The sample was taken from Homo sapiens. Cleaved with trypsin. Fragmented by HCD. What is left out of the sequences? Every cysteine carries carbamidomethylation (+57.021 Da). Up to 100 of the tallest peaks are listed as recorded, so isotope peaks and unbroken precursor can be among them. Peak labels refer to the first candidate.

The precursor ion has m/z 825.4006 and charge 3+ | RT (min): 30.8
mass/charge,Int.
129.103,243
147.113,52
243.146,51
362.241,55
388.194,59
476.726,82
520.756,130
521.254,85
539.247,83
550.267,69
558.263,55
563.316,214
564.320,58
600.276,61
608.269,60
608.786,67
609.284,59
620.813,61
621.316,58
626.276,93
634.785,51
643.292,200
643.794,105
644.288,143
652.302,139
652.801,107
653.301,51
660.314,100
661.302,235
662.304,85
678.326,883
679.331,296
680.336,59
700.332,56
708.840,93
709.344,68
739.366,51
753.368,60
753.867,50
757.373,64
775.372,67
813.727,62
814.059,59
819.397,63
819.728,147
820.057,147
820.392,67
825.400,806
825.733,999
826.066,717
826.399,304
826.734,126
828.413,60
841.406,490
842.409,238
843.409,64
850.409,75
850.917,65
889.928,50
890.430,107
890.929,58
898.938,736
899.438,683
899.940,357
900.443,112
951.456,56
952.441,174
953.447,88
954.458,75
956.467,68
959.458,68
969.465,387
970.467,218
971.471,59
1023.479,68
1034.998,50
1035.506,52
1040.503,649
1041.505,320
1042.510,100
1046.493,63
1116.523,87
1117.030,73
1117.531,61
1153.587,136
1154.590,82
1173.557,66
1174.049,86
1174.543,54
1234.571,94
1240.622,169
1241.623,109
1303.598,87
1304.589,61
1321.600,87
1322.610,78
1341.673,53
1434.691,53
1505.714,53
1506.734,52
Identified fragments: 147.113 y1, 362.241 y3, 563.316 y5, 841.406 y7, 969.465 y8, 1040.503 y9, 520.756 y9^2+, 1153.587 y10, 1240.622 y11, 620.813 y11^2+, 1341.673 y12, 850.409 y16^2+, 1034.998 y20^2+, 1116.523 y21^2+, 1173.557 y22^2+, 243.146 b2, 550.267 b5, 678.326 b6, 775.372 b7, 388.194 b7^2+, 959.458 b9, 1046.493 b10, 1234.571 b12, 1321.600 b13, 661.302 b13^2+, 1434.691 b14, 1505.714 b15, 753.368 b15^2+, 898.938 b17^2+, 129.103 y1-H2O, 951.456 y8-H2O, 952.441 y8-NH3, 476.726 y8-NH3^2+, 1023.479 y9-NH3, 660.314 b6-H2O, 757.373 b7-H2O, 558.263 b11-H2O^2+, 608.786 b12-H2O^2+, 1303.598 b13-H2O, 652.302 b13-H2O^2+, 708.840 b14-H2O^2+, 889.928 b17-H2O^2+, 890.430 b17-NH3^2+, 819.397 p-H2O^3+, 819.728 p-NH3^3+, 825.400 p^3+, 521.254 y9^2+ isotope, 564.320 y5 isotope, 609.284 b12-H2O^2+ isotope, 621.316 y11^2+ isotope, 652.801 b13-H2O^2+ isotope, 653.301 b13-H2O^2+ 2nd isotope, 679.331 b6 isotope, 680.336 b6 2nd isotope, 709.344 b14-H2O^2+ isotope, 753.867 b15^2+ isotope, 820.057 p-NH3^3+ isotope, 820.392 p-NH3^3+ 2nd isotope, 825.733 p^3+ isotope, 826.066 p^3+ 2nd isotope, 826.399 p^3+ 3rd isotope, 842.409 y7 isotope, 843.409 y7 2nd isotope, 850.917 y16^2+ isotope, 890.929 b17-NH3^2+ isotope, 899.438 b17^2+ isotope, 899.940 b17^2+ 2nd isotope, 900.443 b17^2+ 3rd isotope, 953.447 y8-NH3 isotope, 954.458 y8-NH3 2nd isotope, 970.467 y8 isotope, 971.471 y8 2nd isotope, 1035.506 y20^2+ isotope, 1041.505 y9 isotope, 1042.510 y9 2nd isotope, 1117.030 y21^2+ isotope, 1117.531 y21^2+ 2nd isotope, 1154.590 y10 isotope, 1174.049 y22^2+ isotope, 1174.543 y22^2+ 2nd isotope, 1241.623 y11 isotope, 1322.610 b13 isotope
Shortlist:
1) KNYGSQPPSSSTSLAQYDSNSKK (confidence 0.99)
Formula: C104H164N30O40
Bond coverage: 18 of 22
Protein: Cytoplasmic tyrosine-protein kinase BMX (BMX, P51813)
Residues: 200-222
Protein's organism: Homo sapiens
Observed mass: 2473.180 Da